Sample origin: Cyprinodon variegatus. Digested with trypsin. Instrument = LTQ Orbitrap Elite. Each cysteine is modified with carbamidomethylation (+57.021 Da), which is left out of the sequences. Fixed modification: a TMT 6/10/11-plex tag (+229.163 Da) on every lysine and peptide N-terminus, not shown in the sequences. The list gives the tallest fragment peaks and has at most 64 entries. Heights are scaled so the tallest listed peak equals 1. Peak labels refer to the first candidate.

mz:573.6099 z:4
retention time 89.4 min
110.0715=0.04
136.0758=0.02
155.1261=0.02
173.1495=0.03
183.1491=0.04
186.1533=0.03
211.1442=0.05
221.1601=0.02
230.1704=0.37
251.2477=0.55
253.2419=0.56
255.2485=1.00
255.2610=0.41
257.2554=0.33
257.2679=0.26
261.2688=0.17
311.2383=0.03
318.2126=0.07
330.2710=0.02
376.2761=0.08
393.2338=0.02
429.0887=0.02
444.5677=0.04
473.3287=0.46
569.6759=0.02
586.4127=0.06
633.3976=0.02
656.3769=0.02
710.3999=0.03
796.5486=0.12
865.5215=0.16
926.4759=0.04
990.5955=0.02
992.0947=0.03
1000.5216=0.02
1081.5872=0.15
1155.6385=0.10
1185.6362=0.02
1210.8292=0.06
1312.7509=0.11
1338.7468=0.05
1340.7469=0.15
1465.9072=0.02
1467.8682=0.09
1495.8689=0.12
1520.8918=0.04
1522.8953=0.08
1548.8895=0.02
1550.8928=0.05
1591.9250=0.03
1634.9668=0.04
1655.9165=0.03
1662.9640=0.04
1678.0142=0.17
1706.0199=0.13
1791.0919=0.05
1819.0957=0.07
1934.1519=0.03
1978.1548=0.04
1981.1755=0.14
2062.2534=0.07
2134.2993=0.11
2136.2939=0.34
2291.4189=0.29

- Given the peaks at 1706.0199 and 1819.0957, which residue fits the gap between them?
  For a gap of 113.0758, the match is leucine or isoleucine (L/I), with residue mass 113.0841.

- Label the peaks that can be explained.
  {"376.2761": "y1 +K", "473.3287": "y2 +P", "586.4127": "y3 +L", "796.5486": "y5 +PL", "1210.8292": "y7 +GK", "393.2338": "b1 +Y", "865.5215": "b3 +KD", "1081.5872": "b5 +TD", "1495.8689": "b7 +GK", "1706.0199": "b9 +PL", "1819.0957": "b10 +L", "1678.0142": "a9", "1791.0919": "a10", "2291.4189": "parent", "136.0758": "imm(Y)", "230.1704": "whole tag"}

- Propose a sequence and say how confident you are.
  YKDTDGKPLLPK
Estimated confidence: very strong, 99%

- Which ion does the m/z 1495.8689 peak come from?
  At m/z 1495.8689: b7, corresponding to the first 7 residues (YKDTDGK), charge 1+.

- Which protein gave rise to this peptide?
  6-phosphogluconate dehydrogenase, decarboxylating (A0A3Q2FZD7), residues 242 to 253.

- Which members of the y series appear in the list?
  y1, y2, y3, y5 and y7.